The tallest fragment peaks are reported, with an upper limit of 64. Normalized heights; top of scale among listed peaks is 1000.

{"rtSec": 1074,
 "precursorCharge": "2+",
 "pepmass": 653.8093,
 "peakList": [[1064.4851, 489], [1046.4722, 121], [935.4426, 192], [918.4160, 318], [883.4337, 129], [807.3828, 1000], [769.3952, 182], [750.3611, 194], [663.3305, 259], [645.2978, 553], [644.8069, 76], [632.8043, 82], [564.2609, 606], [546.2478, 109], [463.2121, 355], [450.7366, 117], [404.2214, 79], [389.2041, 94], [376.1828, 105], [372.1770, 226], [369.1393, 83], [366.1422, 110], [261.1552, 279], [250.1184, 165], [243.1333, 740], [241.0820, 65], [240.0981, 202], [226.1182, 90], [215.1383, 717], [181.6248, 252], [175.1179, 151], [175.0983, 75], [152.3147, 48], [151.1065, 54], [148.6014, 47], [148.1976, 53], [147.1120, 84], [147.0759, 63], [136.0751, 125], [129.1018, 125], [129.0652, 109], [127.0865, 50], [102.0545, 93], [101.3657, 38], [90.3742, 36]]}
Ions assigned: 147.1120 (y1+); 261.1552 (y2+); 376.1828 (y3+); 463.2121 (y4+); 564.2609 (y5+); 663.3305 (y6+); 750.3611 (y7+); 807.3828 (y8+); 935.4426 (y9+); 1064.4851 (y10+); 243.1333 (b2+); 372.1770 (b3+); 1046.4722 (b10+); 129.1018 (y1-H2O+); 546.2478 (y5-H2O+); 918.4160 (y9-NH3+); 215.1383 (a2+); 644.8069 (precursor-H2O++); 645.2978 (precursor-NH3++); 102.0545 (immonium E)
Suggested sequence: LEEQGSVTSDNK
Probability correct: 99%
Elemental formula: C52H87N15O24 | Mass error: -0.6 ppm | Cleavages seen: 10 of 11 | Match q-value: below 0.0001 | Neutral mass: 1305.604 Da

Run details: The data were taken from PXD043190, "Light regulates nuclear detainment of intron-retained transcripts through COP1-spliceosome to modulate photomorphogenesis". The sample analysed here came from Arabidopsis thaliana. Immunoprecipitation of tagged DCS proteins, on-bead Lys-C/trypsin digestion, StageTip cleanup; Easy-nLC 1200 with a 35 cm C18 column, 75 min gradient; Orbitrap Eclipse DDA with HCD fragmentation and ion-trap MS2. Enzyme used for proteolysis: trypsin. The fragments were produced by HCD.